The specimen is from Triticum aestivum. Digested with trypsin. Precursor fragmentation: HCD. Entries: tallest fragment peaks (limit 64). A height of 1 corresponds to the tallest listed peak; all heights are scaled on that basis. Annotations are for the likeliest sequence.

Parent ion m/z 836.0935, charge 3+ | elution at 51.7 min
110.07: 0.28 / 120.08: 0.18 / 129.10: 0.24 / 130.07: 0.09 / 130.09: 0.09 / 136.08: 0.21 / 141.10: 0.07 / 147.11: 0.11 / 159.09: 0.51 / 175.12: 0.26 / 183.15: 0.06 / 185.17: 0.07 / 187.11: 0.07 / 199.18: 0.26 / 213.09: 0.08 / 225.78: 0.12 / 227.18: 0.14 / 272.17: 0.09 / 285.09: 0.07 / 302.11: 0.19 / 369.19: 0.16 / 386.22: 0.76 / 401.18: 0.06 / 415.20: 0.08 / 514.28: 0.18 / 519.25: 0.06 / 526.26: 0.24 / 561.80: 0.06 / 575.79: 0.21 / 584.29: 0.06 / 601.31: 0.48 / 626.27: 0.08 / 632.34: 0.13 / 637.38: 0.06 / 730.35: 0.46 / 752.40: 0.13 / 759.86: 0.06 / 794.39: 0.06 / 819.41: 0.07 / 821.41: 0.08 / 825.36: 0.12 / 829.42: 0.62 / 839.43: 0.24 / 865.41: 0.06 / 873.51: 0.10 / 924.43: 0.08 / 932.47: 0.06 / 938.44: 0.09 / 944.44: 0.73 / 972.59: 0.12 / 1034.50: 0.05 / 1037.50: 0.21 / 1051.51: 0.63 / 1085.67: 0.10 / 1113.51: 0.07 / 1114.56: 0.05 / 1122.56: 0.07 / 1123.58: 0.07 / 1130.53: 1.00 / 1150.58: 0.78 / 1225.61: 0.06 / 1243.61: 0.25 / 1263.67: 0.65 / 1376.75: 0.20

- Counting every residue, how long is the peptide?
  It contains 22 residues.

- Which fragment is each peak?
  175.12: y1 +R
386.22: y3 +PN
514.28: y4 +Q
601.31: y5 +S
730.35: y6 +E
829.42: y7 +V
944.44: y8 +D
1130.53: y9 +W
1243.61: y10 +I
227.18: b2 +II
637.38: b6
752.40: b7 +D
839.43: b8 +S
1051.51: b10 +PD
526.26: b10++
1150.58: b11 +V
575.79: b11++
1263.67: b12 +L
632.34: b12++
1376.75: b13 +I
369.19: y3-NH3
584.29: y5-NH3
1113.51: y9-NH3
1225.61: y10-H2O
821.41: b8-H2O
199.18: a2
213.09: int PD
302.11: int WD
401.18: int WDV
415.20: int IWD
110.07: imm(H)
159.09: imm(W)

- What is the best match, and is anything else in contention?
  IIATHTDSPDVLIWDVESQPNR (confidence 99%)

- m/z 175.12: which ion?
  The peak at m/z 175.12 is assigned to y1, which represents the last residue (R), charge 1+.

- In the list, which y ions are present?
  y1, y3, y4, y5, y6, y7, y8, y9 and y10.

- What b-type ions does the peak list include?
  b2, b6, b7, b8, b10, b11, b12 and b13.

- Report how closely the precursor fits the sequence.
  By calculation the m/z is 836.0906, which means an error of +3.5 ppm.